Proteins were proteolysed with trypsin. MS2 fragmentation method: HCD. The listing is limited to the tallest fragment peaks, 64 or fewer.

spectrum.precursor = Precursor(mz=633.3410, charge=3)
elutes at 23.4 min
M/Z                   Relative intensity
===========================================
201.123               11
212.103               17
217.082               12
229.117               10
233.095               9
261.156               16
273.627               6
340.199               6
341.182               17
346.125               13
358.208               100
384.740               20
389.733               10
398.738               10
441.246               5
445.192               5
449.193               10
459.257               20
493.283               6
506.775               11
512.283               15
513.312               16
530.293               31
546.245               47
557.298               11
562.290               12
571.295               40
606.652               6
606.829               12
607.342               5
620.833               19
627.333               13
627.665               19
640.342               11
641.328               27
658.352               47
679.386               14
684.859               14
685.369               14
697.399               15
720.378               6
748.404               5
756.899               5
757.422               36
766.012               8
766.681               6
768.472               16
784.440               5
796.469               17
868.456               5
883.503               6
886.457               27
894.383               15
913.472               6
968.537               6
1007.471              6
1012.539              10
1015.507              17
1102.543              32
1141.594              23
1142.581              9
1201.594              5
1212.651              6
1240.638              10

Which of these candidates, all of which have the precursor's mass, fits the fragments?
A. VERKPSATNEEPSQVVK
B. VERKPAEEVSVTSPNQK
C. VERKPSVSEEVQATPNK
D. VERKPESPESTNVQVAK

C - VERKPSVSEEVQATPNK. Matches among the b and y ions: 4 for A, 2 for B, 22 for C and 3 for D.

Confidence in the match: near certain
Peak annotations:
201.123 → a2
212.103 → internal-PN
217.082 → internal-SE
229.117 → b2
261.156 → y2
340.199 → b6-H2O++
341.182 → y3-NH3
346.125 → internal-SEE
358.208 → y3
389.733 → b7-H2O++
398.738 → b7++
441.246 → y4-H2O
445.192 → internal-VSEE
459.257 → y4
506.775 → b9++
512.283 → y5-H2O
513.312 → b4
530.293 → y5
557.298 → y15+++
562.290 → b10-H2O++
571.295 → b10++
620.833 → b11++
627.333 → parent-H2O+++
627.665 → parent-NH3+++
640.342 → y6-H2O
641.328 → y6-NH3
658.352 → y6
679.386 → b6-H2O
684.859 → b12++
697.399 → b6
720.378 → b13++
757.422 → y7
768.472 → a7
796.469 → b7
868.456 → y8-H2O
883.503 → b8
886.457 → y8
1012.539 → b9
1015.507 → y9
1102.543 → y10
1141.594 → b10